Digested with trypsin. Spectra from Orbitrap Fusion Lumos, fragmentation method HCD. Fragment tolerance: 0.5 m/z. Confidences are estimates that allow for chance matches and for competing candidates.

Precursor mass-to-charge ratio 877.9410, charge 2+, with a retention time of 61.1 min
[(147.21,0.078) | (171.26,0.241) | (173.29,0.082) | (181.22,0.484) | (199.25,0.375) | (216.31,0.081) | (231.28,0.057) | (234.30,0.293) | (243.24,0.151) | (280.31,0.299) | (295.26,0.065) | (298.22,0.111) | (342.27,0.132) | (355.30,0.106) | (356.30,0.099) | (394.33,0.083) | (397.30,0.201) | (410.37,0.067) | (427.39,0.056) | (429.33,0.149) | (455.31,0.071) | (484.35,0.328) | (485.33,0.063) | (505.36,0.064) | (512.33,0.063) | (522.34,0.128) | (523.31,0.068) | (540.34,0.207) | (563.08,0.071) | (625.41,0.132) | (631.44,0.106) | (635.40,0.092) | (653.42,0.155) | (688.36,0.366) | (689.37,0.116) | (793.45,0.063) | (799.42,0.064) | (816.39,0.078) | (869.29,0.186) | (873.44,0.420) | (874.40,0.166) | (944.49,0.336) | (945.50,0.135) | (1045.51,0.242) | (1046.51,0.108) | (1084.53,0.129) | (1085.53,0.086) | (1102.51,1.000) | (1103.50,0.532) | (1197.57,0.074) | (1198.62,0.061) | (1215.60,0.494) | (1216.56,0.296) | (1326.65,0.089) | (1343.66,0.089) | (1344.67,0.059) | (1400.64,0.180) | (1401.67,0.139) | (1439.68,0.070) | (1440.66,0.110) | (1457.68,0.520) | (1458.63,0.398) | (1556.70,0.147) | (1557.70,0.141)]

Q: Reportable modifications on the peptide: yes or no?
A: None.

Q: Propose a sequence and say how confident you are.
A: PTVGGQLGTAGQGFSYSK (confident, 99%)

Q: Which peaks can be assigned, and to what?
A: 1102.51 [y(11)], 1103.50 [y(11) M+1], 1457.68 [y(15)], 1215.60 [y(12)], 181.22 [b(2)-H2O], 873.44 [y(8)], 1458.63 [y(15) M+1], 199.25 [b(2)], 688.36 [y(6)], 944.49 [y(9)], 484.35 [y(4)], 280.31 [b(3)-H2O], 1216.56 [y(12) M+1], 234.30 [y(2)], 1045.51 [y(10)], 171.26 [a(2)], 540.34 [b(6)], 397.30 [y(3)], 869.29 [parent-H2O(2+)], 1400.64 [y(14)], 874.40 [y(8) M+1], 653.42 [b(7)], 1556.70 [y(16)], 1557.70 [y(16) M+1], 1401.67 [y(14) M+1], 945.50 [y(9) M+1], 625.41 [a(7)], 1084.53 [y(11)-H2O], 522.34 [b(6)-H2O], 689.37 [y(6) M+1], 298.22 [b(3)], 1440.66 [y(15)-NH3], 1046.51 [y(10) M+1], 631.44 [y(5)], 355.30 [b(4)], 635.40 [b(7)-H2O], 1326.65 [y(13)-NH3], 1343.66 [y(13)], 394.33 [b(5)-H2O], 147.21 [y(1)], 816.39 [y(7)], 1197.57 [y(12)-H2O], 1439.68 [y(15)-H2O], 799.42 [y(7)-NH3], 793.45 [b(9)-H2O], 485.33 [y(4) M+1], 512.33 [a(6)], 1344.67 [y(13) M+1]

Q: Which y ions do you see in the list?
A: y1, y2, y3, y4, y5, y6, y7, y8, y9, y10, y11, y12, y13, y14, y15 and y16.